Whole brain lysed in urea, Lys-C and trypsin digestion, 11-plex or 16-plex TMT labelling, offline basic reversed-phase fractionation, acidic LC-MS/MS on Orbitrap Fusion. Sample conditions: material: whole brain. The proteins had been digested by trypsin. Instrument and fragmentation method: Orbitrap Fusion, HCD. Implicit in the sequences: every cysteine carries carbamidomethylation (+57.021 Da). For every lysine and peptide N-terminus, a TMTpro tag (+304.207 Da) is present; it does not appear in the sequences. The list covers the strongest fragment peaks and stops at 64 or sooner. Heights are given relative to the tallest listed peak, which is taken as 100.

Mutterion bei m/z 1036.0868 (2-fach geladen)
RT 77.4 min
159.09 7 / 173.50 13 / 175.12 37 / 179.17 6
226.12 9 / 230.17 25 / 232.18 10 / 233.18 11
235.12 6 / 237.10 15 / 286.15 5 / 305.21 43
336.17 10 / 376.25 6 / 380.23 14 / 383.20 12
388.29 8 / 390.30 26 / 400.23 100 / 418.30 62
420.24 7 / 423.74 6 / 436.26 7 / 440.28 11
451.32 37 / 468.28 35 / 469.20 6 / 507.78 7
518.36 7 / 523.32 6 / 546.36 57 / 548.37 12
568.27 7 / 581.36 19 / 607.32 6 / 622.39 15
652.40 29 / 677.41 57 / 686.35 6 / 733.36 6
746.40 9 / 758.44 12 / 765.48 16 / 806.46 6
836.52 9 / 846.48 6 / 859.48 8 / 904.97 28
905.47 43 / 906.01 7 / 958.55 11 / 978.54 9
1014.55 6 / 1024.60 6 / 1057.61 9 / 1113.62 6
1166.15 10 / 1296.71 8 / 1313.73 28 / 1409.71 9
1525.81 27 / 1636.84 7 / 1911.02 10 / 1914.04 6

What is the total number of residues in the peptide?
The peptide is 15 residues long.

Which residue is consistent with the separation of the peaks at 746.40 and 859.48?
A gap of 113.08 fits leucine or isoleucine (L/I), residue mass 113.08.

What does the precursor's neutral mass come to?
2070.159 Da; that is (m/z − 1.00728) times 2.

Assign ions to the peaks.
y1 +R (175.12); y6 (746.40); y7 +I (859.48); y8 +V (958.55); y9 +V (1057.61); y11 +QQ (1313.73); y13 +PD (1525.81); b1 +L (418.30); b2 +Q (546.36); b4 +PD (758.44); b6 +QQ (1014.55); b7 +V (1113.62); y11-NH3 (1296.71); y14-NH3 (1636.84); a1 (390.30); a2 (518.36); int(QVVI) (440.28); int(QPDQ) (469.20); int(PDQQV) (568.27); whole tag (305.21)

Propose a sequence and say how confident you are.
LQPDQQVVINCAIIR
ID confidence: near certain, 99%

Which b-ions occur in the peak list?
b1, b2, b4, b6 and b7.

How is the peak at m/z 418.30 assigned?
The signal at m/z 418.30 corresponds to b1, namely the first residue (L), charge 1+.

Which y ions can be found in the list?
y1, y6, y7, y8, y9, y11 and y13.